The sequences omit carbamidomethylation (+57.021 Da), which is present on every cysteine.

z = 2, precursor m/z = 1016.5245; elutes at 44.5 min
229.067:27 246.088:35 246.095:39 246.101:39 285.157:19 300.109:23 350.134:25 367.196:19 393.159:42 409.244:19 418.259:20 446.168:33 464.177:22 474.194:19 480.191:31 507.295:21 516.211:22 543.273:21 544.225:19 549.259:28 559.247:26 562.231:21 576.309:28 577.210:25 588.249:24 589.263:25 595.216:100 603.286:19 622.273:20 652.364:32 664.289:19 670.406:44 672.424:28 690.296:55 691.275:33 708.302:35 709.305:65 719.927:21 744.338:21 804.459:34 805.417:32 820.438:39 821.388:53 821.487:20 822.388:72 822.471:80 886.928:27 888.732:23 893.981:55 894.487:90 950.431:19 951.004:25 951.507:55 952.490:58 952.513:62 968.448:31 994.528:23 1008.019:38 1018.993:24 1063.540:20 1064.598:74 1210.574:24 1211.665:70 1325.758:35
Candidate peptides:
- MNFSDILFIEGLKDYVK | 99%
Modified residues: none
Calculated mass: 2031.0387 Da
Mass error: -2.1 ppm
Intensity explained: 56%
Backbone bonds with an ion: 12 of 16
Order not shown by the fragments: G11-L12, K13-D14, Y15-K17
Peak annotations:
- 409.244: y3
- 652.364: y5
- 822.471: y7
- 951.507: y8
- 1064.598: y9
- 1211.665: y10
- 820.438: y14++
- 893.981: y15++
- 951.004: y16++
- 246.088: b2
- 393.159: b3
- 480.191: b4
- 595.216: b5
- 708.302: b6
- 821.388: b7
- 968.448: b8
- 1210.574: b10
- 804.459: y7-H2O
- 229.067: b2-NH3
- 577.210: b5-H2O
- 690.296: b6-H2O
- 691.275: b6-NH3
- 950.431: b8-H2O
- 1063.540: b9-H2O
- 1008.019: precursor-NH3++
- 350.134: int FSD
- 464.177: int NFSD
- 894.487: y15++ M+1
- 952.513: y8 M+1

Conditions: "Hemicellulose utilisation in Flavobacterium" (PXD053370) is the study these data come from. The analysed material came from Flavobacterium sp. F52. The proteins underwent trypsin digestion. Note that the instrument was Orbitrap Fusion.